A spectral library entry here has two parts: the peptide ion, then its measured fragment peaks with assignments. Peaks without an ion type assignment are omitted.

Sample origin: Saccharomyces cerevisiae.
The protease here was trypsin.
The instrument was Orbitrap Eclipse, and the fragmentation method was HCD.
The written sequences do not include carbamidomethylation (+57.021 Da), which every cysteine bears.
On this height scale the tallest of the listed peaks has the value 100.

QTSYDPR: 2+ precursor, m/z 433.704
* 175.12, 10 (y1)
* 189.09, 4 (int TS)
* 255.15, 5 (y2-17)
* 272.17, 100 (y2)
* 387.20, 4 (y3)
* 550.26, 8 (y4)
* 577.22, 18 (b5-18)
* 637.30, 7 (y5)
Estimated probability: 0.99